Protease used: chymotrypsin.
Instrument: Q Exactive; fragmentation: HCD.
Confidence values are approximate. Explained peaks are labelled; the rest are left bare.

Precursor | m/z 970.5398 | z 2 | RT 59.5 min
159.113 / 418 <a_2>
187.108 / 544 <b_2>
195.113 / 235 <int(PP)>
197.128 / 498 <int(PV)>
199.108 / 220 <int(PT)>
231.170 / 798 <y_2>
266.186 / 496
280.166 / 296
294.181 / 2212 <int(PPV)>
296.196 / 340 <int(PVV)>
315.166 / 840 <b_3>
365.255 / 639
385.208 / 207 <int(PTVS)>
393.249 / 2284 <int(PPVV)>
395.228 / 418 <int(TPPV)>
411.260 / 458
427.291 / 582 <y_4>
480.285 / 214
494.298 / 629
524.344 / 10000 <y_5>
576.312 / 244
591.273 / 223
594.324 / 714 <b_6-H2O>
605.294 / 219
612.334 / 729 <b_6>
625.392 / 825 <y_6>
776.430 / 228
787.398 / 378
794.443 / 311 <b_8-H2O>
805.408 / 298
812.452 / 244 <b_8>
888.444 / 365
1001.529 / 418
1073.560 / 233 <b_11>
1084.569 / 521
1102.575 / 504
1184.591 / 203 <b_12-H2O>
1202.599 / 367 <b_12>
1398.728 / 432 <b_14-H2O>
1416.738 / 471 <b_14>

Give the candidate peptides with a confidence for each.
SVQPTVSLGGFEITPPVVL (99%)

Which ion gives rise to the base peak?
The peak at m/z 524.344 belongs to y_5, i.e. the last 5 residues (PPVVL), charge 1+.

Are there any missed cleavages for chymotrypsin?
Total missed: 2 (after L8 and F11).

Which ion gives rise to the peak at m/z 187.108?
For m/z 187.108, the assignment is b_2: the first 2 residues (SV), charge 1+.

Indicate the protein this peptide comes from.
Nucleophosmin (NPM1, P06748), residues 82 to 100.